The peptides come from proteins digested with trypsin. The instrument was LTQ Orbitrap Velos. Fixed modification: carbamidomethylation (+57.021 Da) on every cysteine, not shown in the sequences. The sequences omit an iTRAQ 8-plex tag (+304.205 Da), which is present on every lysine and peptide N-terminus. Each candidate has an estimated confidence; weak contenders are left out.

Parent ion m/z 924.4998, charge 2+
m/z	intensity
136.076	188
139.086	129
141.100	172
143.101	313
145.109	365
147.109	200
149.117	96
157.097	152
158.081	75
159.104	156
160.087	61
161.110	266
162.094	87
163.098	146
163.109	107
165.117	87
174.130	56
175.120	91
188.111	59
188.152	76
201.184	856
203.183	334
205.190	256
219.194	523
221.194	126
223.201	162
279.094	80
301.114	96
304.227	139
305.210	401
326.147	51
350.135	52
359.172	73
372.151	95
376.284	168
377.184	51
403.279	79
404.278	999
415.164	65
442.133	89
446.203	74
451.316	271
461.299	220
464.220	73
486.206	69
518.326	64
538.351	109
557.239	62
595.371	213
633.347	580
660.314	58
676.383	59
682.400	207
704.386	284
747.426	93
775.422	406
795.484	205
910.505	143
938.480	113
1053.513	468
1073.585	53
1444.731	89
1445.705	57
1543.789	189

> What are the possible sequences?
- VGGDAAYN(+0.98)LSGSK [99%]

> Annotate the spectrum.
136.076 = Imm-Y, 279.094 = internal YN(+0.98), 301.114 = internal GGDA, 305.210 = intact tag, 350.135 = internal AYN(+0.98), 376.284 = a1, 404.278 = b1, 451.316 = y1, 461.299 = b2, 518.326 = b3, 538.351 = y2, 595.371 = y3, 633.347 = b4, 682.400 = y4, 704.386 = b5, 747.426 = a6, 775.422 = b6, 795.484 = y5, 910.505 = y6, 938.480 = b7, 1053.513 = b8, 1073.585 = y7, 1444.731 = y12